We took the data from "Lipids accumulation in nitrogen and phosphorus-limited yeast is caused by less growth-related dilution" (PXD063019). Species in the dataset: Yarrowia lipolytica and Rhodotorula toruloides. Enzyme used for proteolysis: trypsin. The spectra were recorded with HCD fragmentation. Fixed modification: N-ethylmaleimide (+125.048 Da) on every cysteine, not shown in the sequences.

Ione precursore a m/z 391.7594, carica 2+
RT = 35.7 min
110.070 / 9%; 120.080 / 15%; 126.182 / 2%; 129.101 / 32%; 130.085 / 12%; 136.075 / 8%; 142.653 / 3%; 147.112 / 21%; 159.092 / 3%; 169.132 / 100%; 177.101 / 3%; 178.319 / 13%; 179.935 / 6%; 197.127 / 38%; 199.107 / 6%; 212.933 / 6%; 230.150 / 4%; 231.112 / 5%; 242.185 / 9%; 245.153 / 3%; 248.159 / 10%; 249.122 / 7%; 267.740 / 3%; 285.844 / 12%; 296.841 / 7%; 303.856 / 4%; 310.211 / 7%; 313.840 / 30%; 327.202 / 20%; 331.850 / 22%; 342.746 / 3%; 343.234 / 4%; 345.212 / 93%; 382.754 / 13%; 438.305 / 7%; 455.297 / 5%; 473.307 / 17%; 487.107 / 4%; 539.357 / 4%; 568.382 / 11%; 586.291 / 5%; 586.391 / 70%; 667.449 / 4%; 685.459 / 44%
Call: PVLKPTK (99%)
Mods: none; Theoretical neutral mass: 781.5062 Da; Mass error: -2.5 ppm; Explained intensity: 75%; Cleavages seen: 6 of 6; Precursor neutral mass: 781.504 Da; Peptide ends: one end was not made by the enzyme; Order not shown by the fragments: none
Fragment assignments: 129.101 = y1-18, 130.085 = y1-17, 147.112 = y1, 169.132 = a2, 197.127 = b2, 199.107 = PT internal, 230.150 = y2-18, 242.185 = LK internal, 248.159 = y2, 310.211 = b3, 327.202 = y3-18, 343.234 = y6^2, 345.212 = y3, 382.754 = parent-18^2, 438.305 = b4, 455.297 = y4-18, 473.307 = y4, 568.382 = y5-18, 586.391 = y5, 667.449 = y6-18, 685.459 = y6